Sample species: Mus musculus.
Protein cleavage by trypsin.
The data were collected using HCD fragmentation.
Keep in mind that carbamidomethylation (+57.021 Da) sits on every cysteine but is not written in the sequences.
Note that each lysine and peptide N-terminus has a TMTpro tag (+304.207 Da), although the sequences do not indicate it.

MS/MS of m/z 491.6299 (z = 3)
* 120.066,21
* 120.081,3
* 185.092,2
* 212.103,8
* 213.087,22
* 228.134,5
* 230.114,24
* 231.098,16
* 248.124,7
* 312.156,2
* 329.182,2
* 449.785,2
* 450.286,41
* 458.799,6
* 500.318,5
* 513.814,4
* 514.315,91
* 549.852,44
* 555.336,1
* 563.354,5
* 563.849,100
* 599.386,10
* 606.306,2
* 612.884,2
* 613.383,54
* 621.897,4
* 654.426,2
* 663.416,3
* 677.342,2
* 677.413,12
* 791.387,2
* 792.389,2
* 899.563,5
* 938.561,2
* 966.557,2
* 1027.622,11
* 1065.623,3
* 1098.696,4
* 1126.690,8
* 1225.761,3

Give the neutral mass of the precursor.
1471.868 Da, from (m/z − 1.00728) × 3.

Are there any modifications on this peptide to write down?
No, none to report.

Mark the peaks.
y1 (120.066); y2 (248.124); b5 (899.563); b5^2+ (450.286); b6 (1027.622); b6^2+ (514.315); b7 (1126.690); b7^2+ (563.849); b8 (1225.761); b8^2+ (613.383); b9^2+ (677.413); y2-18 (230.114); y2-17 (231.098); y3-18 (329.182); b3-17 (654.426); b7-17^2+ (555.336); a7 (1098.696); int(QV) (228.134)

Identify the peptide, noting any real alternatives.
RPLIDQVVQT (99%)

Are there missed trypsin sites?
The peptide contains none.

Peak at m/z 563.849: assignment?
The signal at m/z 563.849 is annotated b7^2+: the first 7 residues (RPLIDQV), charge 2+.

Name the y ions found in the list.
y1 and y2.